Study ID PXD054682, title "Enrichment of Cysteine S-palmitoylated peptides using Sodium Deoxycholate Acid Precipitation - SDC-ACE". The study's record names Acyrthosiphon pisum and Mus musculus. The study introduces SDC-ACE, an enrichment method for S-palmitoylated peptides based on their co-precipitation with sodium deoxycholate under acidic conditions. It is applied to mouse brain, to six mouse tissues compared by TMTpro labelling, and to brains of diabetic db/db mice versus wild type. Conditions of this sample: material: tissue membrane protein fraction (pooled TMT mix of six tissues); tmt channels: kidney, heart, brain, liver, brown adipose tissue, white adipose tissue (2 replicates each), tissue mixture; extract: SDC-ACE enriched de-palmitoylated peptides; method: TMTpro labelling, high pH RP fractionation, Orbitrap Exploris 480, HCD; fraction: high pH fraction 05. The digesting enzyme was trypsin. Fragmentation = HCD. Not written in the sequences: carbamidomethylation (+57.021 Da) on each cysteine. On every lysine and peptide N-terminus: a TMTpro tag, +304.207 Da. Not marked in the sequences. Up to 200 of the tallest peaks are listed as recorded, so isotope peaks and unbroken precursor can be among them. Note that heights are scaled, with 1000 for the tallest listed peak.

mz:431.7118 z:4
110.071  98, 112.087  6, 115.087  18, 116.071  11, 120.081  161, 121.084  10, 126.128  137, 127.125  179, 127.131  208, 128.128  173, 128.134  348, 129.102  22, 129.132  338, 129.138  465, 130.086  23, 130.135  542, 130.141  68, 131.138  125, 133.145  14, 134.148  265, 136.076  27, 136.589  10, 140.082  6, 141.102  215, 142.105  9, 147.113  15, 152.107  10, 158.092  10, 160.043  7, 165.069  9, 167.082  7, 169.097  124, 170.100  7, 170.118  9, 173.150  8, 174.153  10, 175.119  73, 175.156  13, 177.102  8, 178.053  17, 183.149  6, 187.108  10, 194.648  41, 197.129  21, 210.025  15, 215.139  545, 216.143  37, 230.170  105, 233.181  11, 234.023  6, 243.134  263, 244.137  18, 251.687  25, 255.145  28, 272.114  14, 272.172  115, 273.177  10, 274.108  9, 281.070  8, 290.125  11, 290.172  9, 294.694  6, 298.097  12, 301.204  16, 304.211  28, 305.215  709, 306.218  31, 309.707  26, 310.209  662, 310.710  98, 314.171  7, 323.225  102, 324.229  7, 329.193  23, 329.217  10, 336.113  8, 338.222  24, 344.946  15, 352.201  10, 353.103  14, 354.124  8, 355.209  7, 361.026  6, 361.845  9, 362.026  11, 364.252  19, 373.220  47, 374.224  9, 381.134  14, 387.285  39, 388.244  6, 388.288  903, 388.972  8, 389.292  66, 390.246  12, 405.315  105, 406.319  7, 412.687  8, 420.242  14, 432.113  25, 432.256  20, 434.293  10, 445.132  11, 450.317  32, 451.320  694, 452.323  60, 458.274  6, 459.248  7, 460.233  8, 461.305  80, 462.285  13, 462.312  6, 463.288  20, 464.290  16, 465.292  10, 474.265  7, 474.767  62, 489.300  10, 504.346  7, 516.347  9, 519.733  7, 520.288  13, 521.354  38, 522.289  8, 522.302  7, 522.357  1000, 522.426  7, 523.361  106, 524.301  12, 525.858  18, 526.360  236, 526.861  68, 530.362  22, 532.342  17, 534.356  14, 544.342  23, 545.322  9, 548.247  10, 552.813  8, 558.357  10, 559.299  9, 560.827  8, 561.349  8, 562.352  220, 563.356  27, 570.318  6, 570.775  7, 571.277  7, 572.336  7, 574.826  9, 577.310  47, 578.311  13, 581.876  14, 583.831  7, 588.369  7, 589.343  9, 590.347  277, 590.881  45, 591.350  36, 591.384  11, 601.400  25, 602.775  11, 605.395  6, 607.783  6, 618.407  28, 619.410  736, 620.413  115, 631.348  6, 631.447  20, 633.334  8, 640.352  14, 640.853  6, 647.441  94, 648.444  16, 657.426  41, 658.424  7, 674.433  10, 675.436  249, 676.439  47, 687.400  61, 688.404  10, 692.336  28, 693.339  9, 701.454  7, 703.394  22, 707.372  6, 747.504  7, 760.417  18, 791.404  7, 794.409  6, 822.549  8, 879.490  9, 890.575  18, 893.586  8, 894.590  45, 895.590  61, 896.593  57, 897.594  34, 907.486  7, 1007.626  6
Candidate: M(ox)CHPSVDGFTPR
How sure: good, 90%
Elemental formula: C67[13C]7H115N19[15N]2O22S2; Calculated mass: 1722.8143 Da; Mass error: +2.2 ppm; Backbone bonds with an ion: 7 of 11; Protein match: Carbamoyl-phosphate synthase [ammonia], mitochondrial (Cps1, Q8C196); Organism: Mus musculus
Peak identities:
mz,ion
305.215,cleaved tag
130.135,reporter
129.138,reporter
128.134,reporter
129.132,reporter
134.148,reporter
127.131,reporter
127.125,reporter
128.128,reporter
120.081,F immonium
126.128,reporter
131.138,reporter
272.172,y2
110.071,H immonium
175.119,y1
130.141,reporter
577.310,y5
373.220,y3
306.218,cleaved tag isotope
255.145,y2-NH3
692.336,y6
133.145,reporter
578.311,y5 isotope
520.288,y4
602.775,b8++
273.177,y2 isotope
121.084,F immonium isotope
158.092,y1-NH3
136.589,y2++
693.339,y6 isotope
559.299,y5-H2O
374.224,y3 isotope
791.404,y7
355.209,y3-H2O
112.087,R-NH3 immonium